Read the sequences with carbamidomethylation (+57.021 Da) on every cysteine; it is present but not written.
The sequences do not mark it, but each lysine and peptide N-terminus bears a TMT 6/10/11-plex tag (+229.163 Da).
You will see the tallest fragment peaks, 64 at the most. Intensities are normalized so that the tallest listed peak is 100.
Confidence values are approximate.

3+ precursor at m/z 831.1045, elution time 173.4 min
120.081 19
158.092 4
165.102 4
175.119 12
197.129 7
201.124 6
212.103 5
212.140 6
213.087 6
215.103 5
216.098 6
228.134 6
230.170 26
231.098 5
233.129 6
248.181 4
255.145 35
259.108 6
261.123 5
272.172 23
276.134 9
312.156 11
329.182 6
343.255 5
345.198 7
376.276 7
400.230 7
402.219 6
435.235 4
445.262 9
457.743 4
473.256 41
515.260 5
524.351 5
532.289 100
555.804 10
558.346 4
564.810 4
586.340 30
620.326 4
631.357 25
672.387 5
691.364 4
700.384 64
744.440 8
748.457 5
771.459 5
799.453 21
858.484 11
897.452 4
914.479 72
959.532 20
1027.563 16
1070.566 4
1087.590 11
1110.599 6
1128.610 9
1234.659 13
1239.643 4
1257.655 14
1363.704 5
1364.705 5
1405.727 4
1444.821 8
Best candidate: DGALNVDLTEFQTNLVPYPR - 99%
Mods: only the fixed ones
Molecular formula: C109[13C]4H176N27[15N]O35
Monoisotopic mass: 2490.2957 Da
Precursor error: -1.6 ppm
Matched intensity: 87%
Neutral mass: 2490.292 Da
Specificity: one end was not made by the enzyme
Order not shown by the fragments: none
Fragment assignments: [(175.119, "y1+"), (272.172, "y2+"), (435.235, "y3+"), (532.289, "y4+"), (631.357, "y5+"), (744.440, "y6+"), (858.484, "y7+"), (959.532, "y8+"), (1087.590, "y9+"), (1234.659, "y10+"), (1363.704, "y11+"), (345.198, "b1+"), (402.219, "b2+"), (473.256, "b3+"), (586.340, "b4+"), (700.384, "b5+"), (799.453, "b6+"), (914.479, "b7+"), (1027.563, "b8+"), (1128.610, "b9+"), (1257.655, "b10+"), (158.092, "y1-NH3+"), (255.145, "y2-NH3+"), (515.260, "y4-NH3+"), (1070.566, "y9-NH3+"), (897.452, "b7-NH3+"), (1110.599, "b9-H2O+"), (1239.643, "b10-H2O+"), (445.262, "a3+"), (558.346, "a4+"), (672.387, "a5+"), (771.459, "a6+"), (197.129, "internal-VP"), (213.087, "internal-TE-H2O"), (215.103, "internal-VD"), (216.098, "internal-TN"), (228.134, "internal-LN"), (231.098, "internal-TE"), (233.129, "internal-PY-CO"), (261.123, "internal-PY"), (276.134, "internal-FQ"), (329.182, "internal-TNL"), (120.081, "imm F"), (230.170, "whole tag"), (1364.705, "y11+ isotope")]

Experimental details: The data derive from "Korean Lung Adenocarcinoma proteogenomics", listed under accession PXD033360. Biological source: Homo sapiens. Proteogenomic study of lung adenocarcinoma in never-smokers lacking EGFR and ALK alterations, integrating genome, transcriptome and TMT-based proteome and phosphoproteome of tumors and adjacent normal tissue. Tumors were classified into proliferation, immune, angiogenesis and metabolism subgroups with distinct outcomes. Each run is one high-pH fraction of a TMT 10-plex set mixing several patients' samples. Sample details: material: lung tissue; clinical group: never-smoker lung adenocarcinoma without EGFR or ALK alteration; extract: tryptic peptides, high-pH reversed-phase fraction, global proteome; fraction: 18. Digestion enzyme: trypsin. These are HCD spectra acquired on Q Exactive.